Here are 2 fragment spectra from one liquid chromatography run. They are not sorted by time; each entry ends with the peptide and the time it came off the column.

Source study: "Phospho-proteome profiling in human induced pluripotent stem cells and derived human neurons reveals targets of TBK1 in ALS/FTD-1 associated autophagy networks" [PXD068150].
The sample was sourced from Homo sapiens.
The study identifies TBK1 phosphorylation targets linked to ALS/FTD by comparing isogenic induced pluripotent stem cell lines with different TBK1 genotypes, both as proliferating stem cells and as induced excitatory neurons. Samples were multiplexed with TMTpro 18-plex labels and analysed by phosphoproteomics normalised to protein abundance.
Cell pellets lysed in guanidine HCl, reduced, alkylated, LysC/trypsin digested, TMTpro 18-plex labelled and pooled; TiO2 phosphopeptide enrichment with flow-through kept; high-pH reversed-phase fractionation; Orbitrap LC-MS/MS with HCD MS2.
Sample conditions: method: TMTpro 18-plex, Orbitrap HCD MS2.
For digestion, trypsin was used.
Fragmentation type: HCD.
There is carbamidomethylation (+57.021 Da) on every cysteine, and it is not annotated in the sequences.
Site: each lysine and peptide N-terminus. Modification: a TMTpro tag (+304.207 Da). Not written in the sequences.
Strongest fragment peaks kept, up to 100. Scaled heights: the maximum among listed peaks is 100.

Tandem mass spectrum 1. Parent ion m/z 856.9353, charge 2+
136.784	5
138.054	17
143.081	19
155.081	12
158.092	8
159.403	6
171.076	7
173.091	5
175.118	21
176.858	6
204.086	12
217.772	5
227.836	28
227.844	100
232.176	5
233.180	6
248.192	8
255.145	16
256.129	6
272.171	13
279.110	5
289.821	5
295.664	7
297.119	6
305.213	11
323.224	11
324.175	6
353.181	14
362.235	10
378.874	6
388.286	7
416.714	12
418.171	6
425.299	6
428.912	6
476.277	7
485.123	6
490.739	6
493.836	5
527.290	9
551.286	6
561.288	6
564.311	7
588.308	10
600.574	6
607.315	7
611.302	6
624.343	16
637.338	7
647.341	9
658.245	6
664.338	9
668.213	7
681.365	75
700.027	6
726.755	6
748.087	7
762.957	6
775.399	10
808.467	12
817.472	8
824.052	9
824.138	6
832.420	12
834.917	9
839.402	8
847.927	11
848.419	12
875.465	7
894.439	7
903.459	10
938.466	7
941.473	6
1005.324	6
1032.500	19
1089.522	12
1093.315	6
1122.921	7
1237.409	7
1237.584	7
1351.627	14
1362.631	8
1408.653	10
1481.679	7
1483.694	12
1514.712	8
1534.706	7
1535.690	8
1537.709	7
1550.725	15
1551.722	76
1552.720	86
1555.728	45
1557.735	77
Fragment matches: 175.12 (y1 +R), 272.17 (y2 +P), 527.29 (y5 +PGT), 624.34 (y6 +P), 681.37 (y7 +G), 938.47 (y10 +GAE), 1237.58 (y14), 1351.63 (y16 +GG), 362.24 (b1 +G), 476.28 (b3 +GG), 647.34 (b6 +GGG), 775.40 (b7 +Q), 832.42 (b8 +G), 903.46 (b9 +A), 1032.50 (b10 +E), 1089.52 (b11 +G), 158.09 (y1-NH3), 255.15 (y2-NH3), 607.32 (y6-NH3), 664.34 (y7-NH3), 875.47 (a9), 847.93 (precursor-H2O 2+), 848.42 (precursor-NH3 2+), 256.13 (int PGT), 353.18 (int PPGT), 305.21 (cleaved tag)
Leading candidate: GGGGGGQGAEGPPGTPR (99%)
tR = 80.7 min

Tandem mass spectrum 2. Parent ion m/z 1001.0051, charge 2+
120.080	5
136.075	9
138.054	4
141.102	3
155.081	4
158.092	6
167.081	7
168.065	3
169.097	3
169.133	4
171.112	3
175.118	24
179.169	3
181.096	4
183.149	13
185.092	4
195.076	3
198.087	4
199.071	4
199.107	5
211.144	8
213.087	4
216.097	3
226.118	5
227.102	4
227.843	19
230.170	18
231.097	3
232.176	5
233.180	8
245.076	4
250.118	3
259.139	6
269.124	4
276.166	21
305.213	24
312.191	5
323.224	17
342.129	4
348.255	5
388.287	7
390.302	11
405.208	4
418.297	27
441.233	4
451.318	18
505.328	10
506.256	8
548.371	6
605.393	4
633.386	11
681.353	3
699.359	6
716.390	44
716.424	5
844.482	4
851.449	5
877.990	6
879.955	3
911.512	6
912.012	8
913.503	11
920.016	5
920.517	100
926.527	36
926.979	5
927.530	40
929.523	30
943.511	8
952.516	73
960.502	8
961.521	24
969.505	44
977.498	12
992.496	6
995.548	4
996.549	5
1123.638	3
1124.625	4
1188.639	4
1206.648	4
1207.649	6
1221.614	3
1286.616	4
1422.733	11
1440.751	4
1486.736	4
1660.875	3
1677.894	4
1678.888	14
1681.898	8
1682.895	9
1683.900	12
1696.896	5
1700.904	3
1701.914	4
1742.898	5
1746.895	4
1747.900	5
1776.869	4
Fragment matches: 175.12 (y1 +R), 276.17 (y2 +T), 405.21 (y3 +E), 506.26 (y4 +T), 716.39 (y6 +PL), 926.53 (y8 +PI), 418.30 (b1 +L), 505.33 (b2 +S), 633.39 (b3 +Q), 158.09 (y1-NH3), 259.14 (y2-NH3), 699.36 (y6-NH3), 995.55 (y9-H3PO4), 716.42 (b4-CH4SO), 844.48 (b5-CH4SO), 977.50 (b6-H3PO4), 1221.61 (b8-CH4SO), 390.30 (a1), 605.39 (a3), 992.50 (precursor-NH3 2+), 312.19 (int PLT), 441.23 (int PLTE), 305.21 (cleaved tag), 927.53 (y8 iso1)
Leading candidate: LSQM[+15.9949]QS[+79.9663]PIPLTETR (99%)
tR = 151.1 min